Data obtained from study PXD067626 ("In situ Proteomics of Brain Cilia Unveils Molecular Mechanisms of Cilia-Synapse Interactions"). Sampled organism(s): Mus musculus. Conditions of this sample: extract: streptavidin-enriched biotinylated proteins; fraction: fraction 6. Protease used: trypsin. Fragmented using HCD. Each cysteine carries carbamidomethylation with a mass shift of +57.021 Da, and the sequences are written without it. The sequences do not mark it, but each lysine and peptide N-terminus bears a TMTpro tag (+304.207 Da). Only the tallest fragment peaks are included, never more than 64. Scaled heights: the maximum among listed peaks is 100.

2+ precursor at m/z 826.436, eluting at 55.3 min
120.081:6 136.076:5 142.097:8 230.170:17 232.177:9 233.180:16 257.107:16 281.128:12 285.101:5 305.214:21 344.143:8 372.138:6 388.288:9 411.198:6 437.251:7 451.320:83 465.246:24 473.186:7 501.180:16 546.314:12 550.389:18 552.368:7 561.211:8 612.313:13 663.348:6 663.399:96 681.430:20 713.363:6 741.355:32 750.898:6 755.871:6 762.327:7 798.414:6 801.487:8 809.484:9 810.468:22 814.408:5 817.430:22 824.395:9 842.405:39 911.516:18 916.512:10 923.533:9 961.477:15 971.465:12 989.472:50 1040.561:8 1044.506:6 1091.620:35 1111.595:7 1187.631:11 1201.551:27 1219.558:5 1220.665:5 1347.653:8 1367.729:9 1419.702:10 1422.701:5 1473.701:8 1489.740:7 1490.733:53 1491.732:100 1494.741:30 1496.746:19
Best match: CFETFPDK
Confidence: very high, 99%
Modifications: only the fixed ones; Share of listed intensity explained: 48%; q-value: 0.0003; From protein: Glycogen phosphorylase, brain form (Pygb, Q8CI94); Taxon: Mus musculus; Peptide ends: one end was not made by the enzyme; Stretches of unproven order: P6-D7
Peaks accounted for:
120.081 6 Imm-F
136.076 5 none
142.097 8 none
230.170 17 none
232.177 9 none
233.180 16 none
257.107 16 none
281.128 12 none
285.101 5 none
305.214 21 intact tag
344.143 8 none
372.138 6 none
388.288 9 none
411.198 6 none
437.251 7 a1
451.320 83 y1
465.246 24 b1
473.186 7 none
501.180 16 none
546.314 12 none
550.389 18 none
552.368 7 none
561.211 8 none
612.313 13 b2
663.348 6 none
663.399 96 y3
681.430 20 none
713.363 6 a3
741.355 32 b3
750.898 6 none
755.871 6 none
762.327 7 none
798.414 6 none
801.487 8 none
809.484 9 none
810.468 22 y4
814.408 5 a4
817.430 22 prec-H2O^2
824.395 9 b4-H2O
842.405 39 b4
911.516 18 y5
916.512 10 none
923.533 9 none
961.477 15 a5
971.465 12 b5-H2O
989.472 50 b5
1040.561 8 y6
1044.506 6 none
1091.620 35 none
1111.595 7 none
1187.631 11 y7
1201.551 27 b7
1219.558 5 none
1220.665 5 none
1347.653 8 none
1367.729 9 none
1419.702 10 none
1422.701 5 none
1473.701 8 none
1489.740 7 none
1490.733 53 none
1491.732 100 none
1494.741 30 none
1496.746 19 none